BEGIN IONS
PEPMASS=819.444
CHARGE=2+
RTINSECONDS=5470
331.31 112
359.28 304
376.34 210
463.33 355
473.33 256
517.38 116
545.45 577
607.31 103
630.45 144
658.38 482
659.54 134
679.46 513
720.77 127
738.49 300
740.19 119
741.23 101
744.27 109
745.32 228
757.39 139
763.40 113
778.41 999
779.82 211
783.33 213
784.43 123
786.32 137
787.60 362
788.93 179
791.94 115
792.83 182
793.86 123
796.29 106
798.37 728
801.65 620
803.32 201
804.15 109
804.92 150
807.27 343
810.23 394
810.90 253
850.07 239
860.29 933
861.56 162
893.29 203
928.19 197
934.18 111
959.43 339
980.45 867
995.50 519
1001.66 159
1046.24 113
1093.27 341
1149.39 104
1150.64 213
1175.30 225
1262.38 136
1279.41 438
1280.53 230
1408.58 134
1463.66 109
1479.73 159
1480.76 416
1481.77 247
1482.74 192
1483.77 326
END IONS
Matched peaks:
m/z 778.41: y5
m/z 860.29: b5
m/z 980.45: y7
m/z 545.45: b2
m/z 679.46: y4
m/z 658.38: b3
m/z 1279.41: y9
m/z 810.23: p-H2O++
m/z 463.33: y2
m/z 1093.27: y8
m/z 959.43: b6
m/z 359.28: b1
m/z 1280.53: y9 M+1
m/z 745.32: b4
m/z 376.34: y1
m/z 893.29: y6
m/z 630.45: a3
m/z 1262.38: b9
m/z 659.54: b3 M+1
m/z 517.38: a2
m/z 331.31: a1
Proposed peptide: [TMT6plex]-EWISDVSESK[TMT6plex] (secure)
PTMs: a TMT 6/10/11-plex tag on the N-terminus and a TMT 6/10/11-plex tag on K10
Monoisotopic mass: 1636.8714 Da
Explained intensity: 47%
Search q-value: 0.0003
Source protein: Poly(A) polymerase gamma (PAPOLG, Q9BWT3)
Position in protein: 73-82
Precursor neutral mass: 1636.873 Da
Order taken from the database: S7-E8

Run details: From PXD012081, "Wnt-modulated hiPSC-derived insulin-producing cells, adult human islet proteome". Sampled organism(s): Homo sapiens. Cells and islets lysed, FASP digestion, TMT 11-plex labelling, offline basic pH reversed-phase fractionation into 12 fractions; nanoLC (Accucore C18, 2.5 h gradient) on Orbitrap Fusion with multi-notch SPS-MS3 quantification. Recorded for this sample: run type: fraction series; material: hiPSC-derived pancreatic endocrine cells and adult pancreatic islets (mixed in TMT pool); extract: basic pH reversed-phase peptide fraction. Protease for the digest: trypsin. Recorded with CID fragmentation (instrument: Orbitrap Fusion). Fragment m/z values are accurate only to about 0.5.